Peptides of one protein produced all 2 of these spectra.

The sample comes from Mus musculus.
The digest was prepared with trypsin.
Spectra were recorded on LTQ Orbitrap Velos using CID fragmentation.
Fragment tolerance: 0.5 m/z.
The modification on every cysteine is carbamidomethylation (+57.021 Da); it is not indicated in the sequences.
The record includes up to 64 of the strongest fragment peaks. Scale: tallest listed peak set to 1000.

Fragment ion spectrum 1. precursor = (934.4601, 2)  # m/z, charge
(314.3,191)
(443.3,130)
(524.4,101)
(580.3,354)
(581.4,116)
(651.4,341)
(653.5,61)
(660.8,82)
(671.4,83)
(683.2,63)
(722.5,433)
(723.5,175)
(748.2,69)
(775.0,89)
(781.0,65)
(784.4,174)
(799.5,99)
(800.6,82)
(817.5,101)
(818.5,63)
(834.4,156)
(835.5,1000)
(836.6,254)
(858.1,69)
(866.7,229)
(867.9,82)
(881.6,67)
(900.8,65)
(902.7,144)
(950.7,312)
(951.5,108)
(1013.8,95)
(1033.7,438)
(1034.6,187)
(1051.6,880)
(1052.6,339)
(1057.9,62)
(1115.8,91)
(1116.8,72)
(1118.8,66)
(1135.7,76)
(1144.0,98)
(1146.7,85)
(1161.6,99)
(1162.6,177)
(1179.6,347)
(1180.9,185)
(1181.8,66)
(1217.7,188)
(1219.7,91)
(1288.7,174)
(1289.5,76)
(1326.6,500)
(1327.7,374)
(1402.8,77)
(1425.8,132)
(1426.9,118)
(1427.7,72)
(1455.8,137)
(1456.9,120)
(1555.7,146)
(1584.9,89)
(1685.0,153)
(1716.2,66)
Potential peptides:
1) K(+8)FEEFQTDLAAHEER(+10), 0.99
Peak labels: 314.3 (y2) | 443.3 (y3) | 524.4 (b4-H2O) | 580.3 (y4) | 581.4 (y4 isotope) | 651.4 (y5) | 671.4 (b5-H2O) | 722.5 (y6) | 723.5 (y6 isotope) | 799.5 (b6-H2O) | 817.5 (b6) | 835.5 (y7) | 836.6 (y7 isotope) | 866.7 (y14++) | 950.7 (y8) | 951.5 (y8 isotope) | 1033.7 (b8) | 1034.6 (b8 isotope) | 1051.6 (y9) | 1052.6 (y9 isotope) | 1118.8 (a9) | 1146.7 (b9) | 1161.6 (y10-H2O) | 1162.6 (y10-NH3) | 1179.6 (y10) | 1217.7 (b10) | 1288.7 (b11) | 1289.5 (b11 isotope) | 1326.6 (y11) | 1327.7 (y11 isotope) | 1425.8 (b12) | 1426.9 (b12 isotope) | 1455.8 (y12) | 1456.9 (y12 isotope) | 1584.9 (y13)

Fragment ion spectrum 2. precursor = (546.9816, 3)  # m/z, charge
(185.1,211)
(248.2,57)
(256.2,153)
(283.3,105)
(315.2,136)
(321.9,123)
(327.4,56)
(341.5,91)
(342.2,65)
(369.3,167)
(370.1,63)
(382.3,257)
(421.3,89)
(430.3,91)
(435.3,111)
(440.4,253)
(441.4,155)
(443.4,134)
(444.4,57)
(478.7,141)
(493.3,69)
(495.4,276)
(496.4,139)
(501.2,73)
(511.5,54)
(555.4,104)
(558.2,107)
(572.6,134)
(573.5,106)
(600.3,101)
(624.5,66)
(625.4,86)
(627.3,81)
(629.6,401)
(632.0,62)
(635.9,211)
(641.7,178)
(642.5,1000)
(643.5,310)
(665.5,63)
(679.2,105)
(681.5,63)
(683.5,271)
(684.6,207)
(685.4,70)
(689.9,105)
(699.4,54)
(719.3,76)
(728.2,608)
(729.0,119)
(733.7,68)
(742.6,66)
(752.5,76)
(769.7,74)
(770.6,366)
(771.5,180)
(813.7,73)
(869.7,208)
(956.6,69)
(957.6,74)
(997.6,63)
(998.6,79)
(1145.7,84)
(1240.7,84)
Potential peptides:
1) LAALADQWQFLVQK(+8), 0.99
Peak labels: 248.2 (y4++) | 256.2 (b3) | 283.3 (y2) | 321.9 (y5++) | 342.2 (b7++) | 369.3 (b4) | 382.3 (y3) | 435.3 (b8++) | 440.4 (b5) | 478.7 (y7++) | 495.4 (y4) | 555.4 (b6) | 600.3 (y9++) | 624.5 (y5-H2O) | 625.4 (y5-NH3) | 629.6 (b11++) | 635.9 (y10++) | 642.5 (y5) | 643.5 (y5 isotope) | 665.5 (b7-H2O) | 679.2 (b12++) | 683.5 (b7 or y11-H2O++) | 728.2 (y12++) | 752.5 (y6-H2O) | 770.6 (y6) | 771.5 (y6 isotope) | 956.6 (y7) | 997.6 (b9) | 1240.7 (b11-NH3)

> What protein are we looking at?
Spectrin alpha chain, non-erythrocytic 1 (Sptan1, P16546).